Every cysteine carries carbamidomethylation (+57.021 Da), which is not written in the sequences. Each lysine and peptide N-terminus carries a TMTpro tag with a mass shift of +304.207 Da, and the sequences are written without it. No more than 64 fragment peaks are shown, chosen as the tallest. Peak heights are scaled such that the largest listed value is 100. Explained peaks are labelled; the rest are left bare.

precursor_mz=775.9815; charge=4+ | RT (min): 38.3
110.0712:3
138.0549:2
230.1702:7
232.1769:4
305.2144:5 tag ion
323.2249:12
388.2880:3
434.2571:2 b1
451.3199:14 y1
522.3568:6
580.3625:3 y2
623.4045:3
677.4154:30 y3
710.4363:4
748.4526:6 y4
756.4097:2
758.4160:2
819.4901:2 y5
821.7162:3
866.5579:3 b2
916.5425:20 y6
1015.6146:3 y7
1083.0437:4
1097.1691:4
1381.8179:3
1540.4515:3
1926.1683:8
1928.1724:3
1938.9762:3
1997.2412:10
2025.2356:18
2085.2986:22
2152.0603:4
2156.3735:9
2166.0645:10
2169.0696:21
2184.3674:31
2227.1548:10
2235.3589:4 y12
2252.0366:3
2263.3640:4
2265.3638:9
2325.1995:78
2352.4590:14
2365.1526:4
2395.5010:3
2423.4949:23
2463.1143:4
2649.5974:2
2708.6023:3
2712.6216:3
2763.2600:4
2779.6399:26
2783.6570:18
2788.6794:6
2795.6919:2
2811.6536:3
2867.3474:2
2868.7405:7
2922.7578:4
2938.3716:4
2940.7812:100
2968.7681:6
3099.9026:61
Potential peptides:
1) EKPKKEEVPAAPEK (very likely)
Bonds covered: 9 of 13 | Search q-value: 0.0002 | From protein: Neurofilament heavy polypeptide (Nefh, P16884) | Location: 989-1002 | Stretches of unproven order: P3-E7

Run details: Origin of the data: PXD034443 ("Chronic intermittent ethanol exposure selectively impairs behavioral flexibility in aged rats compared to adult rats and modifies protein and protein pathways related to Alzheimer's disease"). The sample is from Rattus norvegicus. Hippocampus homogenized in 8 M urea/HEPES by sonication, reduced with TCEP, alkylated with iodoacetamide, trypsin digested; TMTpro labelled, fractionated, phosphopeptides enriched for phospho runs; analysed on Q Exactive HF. Recorded for this sample: material: hippocampus; time: aged (70 weeks old at start); tmt mix: ethanol gavage and water gavage rats; fraction: 9. The peptides come from proteins digested with trypsin. What were the spectra measured on? Q Exactive HF.